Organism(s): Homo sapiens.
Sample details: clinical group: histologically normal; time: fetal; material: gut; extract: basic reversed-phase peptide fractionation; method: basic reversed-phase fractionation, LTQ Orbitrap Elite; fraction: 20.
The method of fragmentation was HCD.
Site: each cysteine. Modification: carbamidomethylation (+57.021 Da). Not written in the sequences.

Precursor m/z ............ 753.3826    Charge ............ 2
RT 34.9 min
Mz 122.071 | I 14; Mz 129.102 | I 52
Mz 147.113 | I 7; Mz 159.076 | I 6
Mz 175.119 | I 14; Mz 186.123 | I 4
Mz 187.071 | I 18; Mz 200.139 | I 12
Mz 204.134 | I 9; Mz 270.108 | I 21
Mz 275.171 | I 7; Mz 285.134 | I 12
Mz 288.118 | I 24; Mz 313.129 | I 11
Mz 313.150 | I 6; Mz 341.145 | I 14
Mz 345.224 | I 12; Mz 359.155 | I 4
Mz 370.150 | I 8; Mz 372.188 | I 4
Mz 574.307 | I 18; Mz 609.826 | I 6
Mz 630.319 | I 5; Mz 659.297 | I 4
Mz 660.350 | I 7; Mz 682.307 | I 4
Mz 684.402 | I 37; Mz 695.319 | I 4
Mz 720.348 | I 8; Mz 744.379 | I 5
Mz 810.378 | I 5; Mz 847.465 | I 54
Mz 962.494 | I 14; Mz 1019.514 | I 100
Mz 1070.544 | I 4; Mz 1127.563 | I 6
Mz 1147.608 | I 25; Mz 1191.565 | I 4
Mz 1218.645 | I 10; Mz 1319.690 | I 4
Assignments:
- y1, 175.119
- y3, 345.224
- y6, 684.402
- y7, 847.465
- y8, 962.494
- y9, 1019.514
- y10, 1147.608
- y10++, 574.307
- y11, 1218.645
- y11++, 609.826
- y12, 1319.690
- y12++, 660.350
- b2, 187.071
- b3, 288.118
- b4, 359.155
- b7, 659.297
- b3-H2O, 270.108
- b4-H2O, 341.145
- a2, 159.076
- p-H2O++, 744.379
- internal KG, 186.123
- internal AK, 200.139
- internal AKGD, 372.188
Ranked matches:
#1 GETAKGDYPLEAVR (prob. 99%)
PTMs: none
Molecular formula: C65H104N18O23
Calculated mass: 1504.7522 Da
Matched intensity: 71%
Bond coverage: 9 of 13
Protein match: Pyruvate kinase PKM (PKM, P14618)
Position in protein: 363-376
Taxon: Homo sapiens
Neutral mass: 1504.751 Da
Stretches of unproven order: G1-E2, P9-E11, A12-V13